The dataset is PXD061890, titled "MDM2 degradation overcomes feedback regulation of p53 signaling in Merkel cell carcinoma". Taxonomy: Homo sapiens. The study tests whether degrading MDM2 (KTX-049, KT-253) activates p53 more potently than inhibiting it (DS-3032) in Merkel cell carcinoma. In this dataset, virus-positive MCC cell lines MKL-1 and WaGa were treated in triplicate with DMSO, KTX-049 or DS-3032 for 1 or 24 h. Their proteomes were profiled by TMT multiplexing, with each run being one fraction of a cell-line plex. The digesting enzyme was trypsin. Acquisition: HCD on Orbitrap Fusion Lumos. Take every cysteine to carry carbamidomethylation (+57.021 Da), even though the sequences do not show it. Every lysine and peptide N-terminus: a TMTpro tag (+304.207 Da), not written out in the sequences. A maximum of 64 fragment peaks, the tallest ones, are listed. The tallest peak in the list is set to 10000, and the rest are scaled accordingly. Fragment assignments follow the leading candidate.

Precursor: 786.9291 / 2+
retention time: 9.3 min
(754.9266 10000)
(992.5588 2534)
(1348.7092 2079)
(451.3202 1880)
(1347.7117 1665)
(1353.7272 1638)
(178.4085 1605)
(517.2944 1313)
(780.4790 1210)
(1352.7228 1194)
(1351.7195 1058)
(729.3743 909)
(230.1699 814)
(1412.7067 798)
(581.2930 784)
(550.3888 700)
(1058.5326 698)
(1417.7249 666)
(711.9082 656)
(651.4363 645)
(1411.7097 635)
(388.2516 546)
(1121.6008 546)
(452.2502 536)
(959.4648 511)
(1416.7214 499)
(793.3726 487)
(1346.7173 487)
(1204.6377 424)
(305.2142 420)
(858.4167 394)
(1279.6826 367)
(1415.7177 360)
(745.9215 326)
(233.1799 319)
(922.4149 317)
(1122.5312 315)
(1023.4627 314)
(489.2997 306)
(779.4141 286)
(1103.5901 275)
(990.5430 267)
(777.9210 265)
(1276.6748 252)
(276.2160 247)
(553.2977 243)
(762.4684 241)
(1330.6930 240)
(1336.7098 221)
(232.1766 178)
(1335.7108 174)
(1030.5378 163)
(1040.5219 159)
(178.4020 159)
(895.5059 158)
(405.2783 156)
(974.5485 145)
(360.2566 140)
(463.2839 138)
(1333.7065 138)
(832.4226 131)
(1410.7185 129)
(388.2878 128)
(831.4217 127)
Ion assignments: {"451.3202": "y1 +K", "550.3888": "y2 +V", "651.4363": "y3 +T", "780.4790": "y4 +E", "895.5059": "y5 +D", "992.5588": "y6 +P", "1121.6008": "y7 +E", "452.2502": "b1 +M[+15.9949]", "581.2930": "b2 +E", "793.3726": "b4 +PD", "922.4149": "b5 +E", "1023.4627": "b6 +T", "1122.5312": "b7 +V", "762.4684": "y4-H2O", "974.5485": "y6-H2O", "1103.5901": "y7-H2O", "517.2944": "b2-CH4SO", "729.3743": "b4-CH4SO", "858.4167": "b5-CH4SO", "959.4648": "b6-CH4SO", "1058.5326": "b7-CH4SO", "553.2977": "a2", "754.9266": "prec-CH4SO(2+)", "777.9210": "prec-H2O(2+)", "305.2142": "cleaved tag"}
Plausible peptides:
  M[+15.9949]EPDETVK (almost certain, 99%)
PTMs: oxidation on M1
Molecular formula: C55[13C]14H115N11[15N]4O23S
Mass error: +4.7 ppm
Share of listed intensity explained: 57%
Protein match: UV excision repair protein RAD23 homolog A (RAD23A, P54725)
Taxon: Homo sapiens
Precursor neutral mass: 1571.844 Da
Order not fixed by the main ion series: none